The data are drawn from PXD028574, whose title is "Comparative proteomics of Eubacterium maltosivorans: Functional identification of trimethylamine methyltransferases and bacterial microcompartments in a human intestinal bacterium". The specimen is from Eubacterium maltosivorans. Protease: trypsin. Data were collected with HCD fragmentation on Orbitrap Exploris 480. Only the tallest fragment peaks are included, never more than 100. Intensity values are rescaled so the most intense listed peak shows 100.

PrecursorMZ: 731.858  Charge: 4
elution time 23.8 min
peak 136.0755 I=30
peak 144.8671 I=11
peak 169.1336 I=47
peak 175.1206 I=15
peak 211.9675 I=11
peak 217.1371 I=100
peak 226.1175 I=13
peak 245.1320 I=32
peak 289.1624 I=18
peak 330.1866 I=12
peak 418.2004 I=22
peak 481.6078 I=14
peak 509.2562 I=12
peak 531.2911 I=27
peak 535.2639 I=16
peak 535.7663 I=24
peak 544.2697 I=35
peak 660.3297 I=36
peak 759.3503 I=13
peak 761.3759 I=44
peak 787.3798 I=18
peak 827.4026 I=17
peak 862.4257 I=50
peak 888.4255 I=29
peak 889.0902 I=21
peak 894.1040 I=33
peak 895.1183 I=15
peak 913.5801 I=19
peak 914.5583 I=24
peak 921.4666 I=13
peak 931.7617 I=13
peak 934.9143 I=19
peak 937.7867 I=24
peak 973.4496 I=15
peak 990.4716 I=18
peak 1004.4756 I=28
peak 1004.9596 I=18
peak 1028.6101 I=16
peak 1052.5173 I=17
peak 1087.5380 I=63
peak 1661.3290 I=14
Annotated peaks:
175.12 → y1
289.16 → y2
418.20 → y3
531.29 → y4
660.33 → y5
761.38 → y6
862.43 → y7
990.47 → y8
1087.54 → y9
544.27 → y9^2+
1004.96 → y17^2+
827.40 → y21^3+
894.10 → y23^3+
937.79 → y24^3+
245.13 → b2
973.45 → y8-NH3
535.26 → y9-H2O^2+
535.77 → y9-NH3^2+
217.14 → a2
226.12 → PQ internal
136.08 → Imm-Y
Likeliest peptide: IMAETLEKN[Deamidated]AIDKSEYPQTTELENR (prob. 70%)